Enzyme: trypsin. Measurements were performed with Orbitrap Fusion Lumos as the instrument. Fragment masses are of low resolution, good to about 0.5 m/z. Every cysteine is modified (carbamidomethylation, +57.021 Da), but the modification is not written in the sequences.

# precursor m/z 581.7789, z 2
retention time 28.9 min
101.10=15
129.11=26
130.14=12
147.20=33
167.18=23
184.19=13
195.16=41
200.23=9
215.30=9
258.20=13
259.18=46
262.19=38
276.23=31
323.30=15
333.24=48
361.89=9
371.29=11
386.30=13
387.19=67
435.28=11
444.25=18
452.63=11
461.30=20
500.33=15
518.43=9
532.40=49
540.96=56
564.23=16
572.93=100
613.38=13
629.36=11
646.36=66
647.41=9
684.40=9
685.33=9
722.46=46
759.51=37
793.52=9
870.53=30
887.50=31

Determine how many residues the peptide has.
The peptide is 10 residues long.

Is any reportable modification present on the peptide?
Yes (oxidation on M2).

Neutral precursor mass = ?
That works out to 1161.543 Da: (m/z − 1.00728) × 2.

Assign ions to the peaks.
147.20 (y1); 262.19 (y2); 333.24 (y3); 461.30 (y4); 532.40 (y5); 646.36 (y6); 759.51 (y7); 887.50 (y8); 276.23 (b2); 129.11 (y1-H2O); 629.36 (y6-NH3); 371.29 (y7-H2O++); 870.53 (y8-NH3); 435.28 (y8-H2O++); 258.20 (b2-H2O); 259.18 (b2-NH3); 386.30 (b3-H2O); 387.19 (b3-NH3); 500.33 (b4-NH3); 613.38 (b5-H2O); 684.40 (b6-H2O); 101.10 (a1); 444.25 (y4-NH3 or y8++); 572.93 (parent-H2O++); 647.41 (y6 iso1)

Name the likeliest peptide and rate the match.
* QM[+15.9949]QLNAQADK: near certain